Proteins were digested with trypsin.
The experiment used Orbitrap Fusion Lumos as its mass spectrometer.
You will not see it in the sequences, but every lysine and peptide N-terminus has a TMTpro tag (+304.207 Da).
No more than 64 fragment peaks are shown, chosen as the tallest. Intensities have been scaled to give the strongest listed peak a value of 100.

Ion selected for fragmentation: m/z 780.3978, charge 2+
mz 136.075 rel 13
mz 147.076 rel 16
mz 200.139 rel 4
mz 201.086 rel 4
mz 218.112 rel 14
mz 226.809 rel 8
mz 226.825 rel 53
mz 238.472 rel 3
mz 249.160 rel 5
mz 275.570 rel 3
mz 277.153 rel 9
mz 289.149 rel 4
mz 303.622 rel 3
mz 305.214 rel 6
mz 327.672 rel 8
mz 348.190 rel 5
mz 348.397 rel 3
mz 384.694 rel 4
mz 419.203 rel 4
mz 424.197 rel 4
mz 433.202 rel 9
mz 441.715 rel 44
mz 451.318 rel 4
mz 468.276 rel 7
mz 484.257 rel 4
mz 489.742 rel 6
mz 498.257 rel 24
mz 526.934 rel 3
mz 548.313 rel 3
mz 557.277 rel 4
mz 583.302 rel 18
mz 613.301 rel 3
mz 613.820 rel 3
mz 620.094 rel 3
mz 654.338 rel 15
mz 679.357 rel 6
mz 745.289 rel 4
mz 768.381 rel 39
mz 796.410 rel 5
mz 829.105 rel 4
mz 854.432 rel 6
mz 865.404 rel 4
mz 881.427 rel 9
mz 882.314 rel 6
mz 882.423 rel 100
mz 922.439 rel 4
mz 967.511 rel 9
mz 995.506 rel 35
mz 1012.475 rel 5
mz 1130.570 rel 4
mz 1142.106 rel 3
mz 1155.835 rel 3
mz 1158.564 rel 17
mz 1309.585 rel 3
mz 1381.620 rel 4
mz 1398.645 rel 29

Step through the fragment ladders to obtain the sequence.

Precursor neutral mass is 1558.781 Da (m/z 780.3978, charge state 2+).

y ladder from the C-terminus, baseline water + proton = 19.018:
y1 147.076: +128.058 = Q
y2 218.112: +71.036 = A
y3 289.149: +71.037 = A
Intact peptide (MH+) less the final y ion: 1270.64 = a gap, not read here

b ladder, read from the N-terminal end, beginning with a proton (1.007):
b1 468.276: +467.269 = Y with the terminal +304.21
b2 583.302: +115.026 = D
b3 654.338: +71.036 = A
b4 768.381: +114.043 = N
b5 882.423: +114.042 = N
b6 995.506: +113.083 = L/I
b7 1158.564: +163.058 = Y

b 1158.564 plus y 289.149 differs from the neutral mass plus two protons by 113.08 = L/I

Match: YDANNIYLAAQ, calculated mass 1558.795 Da. Note that the steps do not separate L from I.

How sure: fairly confident, 90%
Annotation: {"y1 +Q": 147.076, "y2 +A": 218.112, "y3 +A": 289.149, "b1 +Y": 468.276, "b2 +D": 583.302, "b3 +A": 654.338, "b4 +N": 768.381, "b5 +N": 882.423, "b6 +I": 995.506, "b7 +Y": 1158.564, "y2-NH3": 201.086, "b5-NH3": 865.404, "a5": 854.432, "a6": 967.511, "a7": 1130.570, "IY-CO internal": 249.160, "IY internal": 277.153, "YLA internal": 348.190, "immonium Y": 136.075, "cleaved tag": 305.214}